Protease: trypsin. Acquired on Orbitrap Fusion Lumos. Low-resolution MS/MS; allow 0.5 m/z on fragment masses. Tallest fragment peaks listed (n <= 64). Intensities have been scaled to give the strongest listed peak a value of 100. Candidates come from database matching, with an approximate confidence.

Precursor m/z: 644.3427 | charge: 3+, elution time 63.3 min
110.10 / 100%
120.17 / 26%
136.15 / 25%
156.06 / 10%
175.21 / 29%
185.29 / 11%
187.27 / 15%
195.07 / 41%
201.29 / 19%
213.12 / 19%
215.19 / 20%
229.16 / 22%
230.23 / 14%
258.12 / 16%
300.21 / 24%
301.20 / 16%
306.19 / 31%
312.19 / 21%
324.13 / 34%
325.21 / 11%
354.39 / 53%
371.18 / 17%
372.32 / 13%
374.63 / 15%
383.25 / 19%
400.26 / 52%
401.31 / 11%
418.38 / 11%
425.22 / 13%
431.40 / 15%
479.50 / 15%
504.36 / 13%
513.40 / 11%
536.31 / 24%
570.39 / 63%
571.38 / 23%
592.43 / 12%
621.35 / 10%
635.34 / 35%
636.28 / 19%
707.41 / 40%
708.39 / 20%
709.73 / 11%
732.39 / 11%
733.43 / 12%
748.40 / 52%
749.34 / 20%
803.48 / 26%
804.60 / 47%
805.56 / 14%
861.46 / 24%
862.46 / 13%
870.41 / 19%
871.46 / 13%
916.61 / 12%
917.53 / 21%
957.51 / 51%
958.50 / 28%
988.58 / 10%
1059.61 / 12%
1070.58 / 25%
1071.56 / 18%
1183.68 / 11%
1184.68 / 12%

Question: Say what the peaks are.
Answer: {"y1": 175.21, "y3": 400.26, "y4": 513.40, "y5": 570.39, "y6": 707.41, "y6(2+)": 354.39, "y7": 870.41, "y8": 957.51, "y8(2+)": 479.50, "y9": 1070.58, "y10": 1183.68, "y10(2+)": 592.43, "y14(2+)": 804.60, "b2": 195.07, "b3": 324.13, "b6": 635.34, "b7": 748.40, "b7(2+)": 374.63, "b8": 861.46, "b8(2+)": 431.40, "y3-NH3": 383.25, "b3-H2O": 306.19, "imm H": 110.10, "imm Y": 136.15, "y3 13C": 401.31, "y5 13C": 571.38, "b6 13C": 636.28, "y6 13C": 708.39, "b7 13C": 749.34, "b8 13C": 862.46, "y7 13C": 871.46, "y8 13C": 958.50, "y9 13C": 1071.56}

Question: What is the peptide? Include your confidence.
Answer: HGEPDVLLLSYHGIPQR, high, 99%

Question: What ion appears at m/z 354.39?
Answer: That peak, m/z 354.39, is y6(2+): the last 6 residues (HGIPQR), charge 2+.

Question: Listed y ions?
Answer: y1, y3, y4, y5, y6, y7, y8, y9, y10 and y14.

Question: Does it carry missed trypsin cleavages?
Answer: None.

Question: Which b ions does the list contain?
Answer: b2, b3, b6, b7 and b8.